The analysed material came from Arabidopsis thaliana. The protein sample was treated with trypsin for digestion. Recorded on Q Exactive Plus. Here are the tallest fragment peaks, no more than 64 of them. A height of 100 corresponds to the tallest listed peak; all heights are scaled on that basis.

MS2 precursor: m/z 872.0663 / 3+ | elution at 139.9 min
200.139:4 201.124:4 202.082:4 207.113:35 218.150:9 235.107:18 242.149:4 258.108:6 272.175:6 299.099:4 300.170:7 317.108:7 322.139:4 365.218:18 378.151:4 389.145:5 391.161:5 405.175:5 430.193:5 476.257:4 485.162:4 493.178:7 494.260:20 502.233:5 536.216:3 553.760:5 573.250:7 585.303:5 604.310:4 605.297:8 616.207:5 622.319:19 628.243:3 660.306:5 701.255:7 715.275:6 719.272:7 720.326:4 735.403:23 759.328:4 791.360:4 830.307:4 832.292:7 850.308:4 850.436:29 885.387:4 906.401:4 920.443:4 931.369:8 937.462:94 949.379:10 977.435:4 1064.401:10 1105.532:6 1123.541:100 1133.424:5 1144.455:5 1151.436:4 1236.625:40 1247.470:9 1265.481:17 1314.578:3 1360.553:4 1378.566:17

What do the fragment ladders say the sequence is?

The 3+ precursor ion, m/z 872.0663, has neutral mass 2613.177 Da.

We read the y series from the C-terminus, starting from water plus a proton (19.018):
y2 218.150: +199.132 = a gap that could be A + K
y3 365.218: +147.068 = F
y4 494.260: +129.042 = E
y5 622.319: +128.059 = Q
y6 735.403: +113.084 = L/I
y7 850.436: +115.033 = D
y8 937.462: +87.026 = S
y9 1123.541: +186.079 = W
y10 1236.625: +113.084 = L/I
What is left from the last y ion to MH+: 1377.56 = a stretch that the mass alone does not identify

The b ions, taken from the N-terminus, build up from a proton (1.007):
b2 235.107: +234.100 = a gap that could be A + Y, or F + S, or H + P
b3 322.139: +87.032 = S
b? 719.272: +397.133 = a stretch that the mass alone does not identify
b? 850.308: +131.036 = M
b? 949.379: +99.071 = V
b? 1064.401: +115.022 = D
b? 1151.436: +87.035 = S
b? 1265.481: +114.045 = N
b? 1378.566: +113.085 = L/I

Combined: [234.100]S[397.133]MVDSNLLWSDLQEF[199.132]. These steps give only the mass of each gap. I and L are not distinguished.

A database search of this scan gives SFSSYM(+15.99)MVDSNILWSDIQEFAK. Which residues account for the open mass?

Gap 234.100 -> SF (234.100)
Gap 397.133 -> SYM(+15.99) (397.131)
Gap 199.132 -> AK (199.132)
Calculated mass 2613.177 Da; observed 2613.177 Da.

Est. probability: 98%
Marked peaks:
- y2-H2O, 200.139
- y2-NH3, 201.124
- SN internal, 202.082
- a2, 207.113
- y2, 218.150
- b2, 235.107
- IQ internal, 242.149
- QE internal, 258.108
- LW-CO internal, 272.175
- DSN-H2O internal, 299.099
- LW internal, 300.170
- DSN internal, 317.108
- b3, 322.139
- y3, 365.218
- M(+15.99)MV internal, 378.151
- WSD internal, 389.145
- b4-H2O, 391.161
- QEF internal, 405.175
- DSNI internal, 430.193
- M(+15.99)MVD internal, 493.178
- y4, 494.260
- y9-NH3 2+, 553.760
- y5-H2O, 604.310
- y5-NH3, 605.297
- y5, 622.319
- b6-H2O, 701.255
- b6, 719.272
- y6, 735.403
- b7-H2O, 832.292
- b7, 850.308
- y7, 850.436
- y8-NH3, 920.443
- b8-H2O, 931.369
- y8, 937.462
- b8, 949.379
- b9, 1064.401
- y9-H2O, 1105.532
- y9, 1123.541
- b10-H2O, 1133.424
- b10, 1151.436
- y10, 1236.625
- b11-H2O, 1247.470
- b11, 1265.481
- b12-H2O, 1360.553
- b12, 1378.566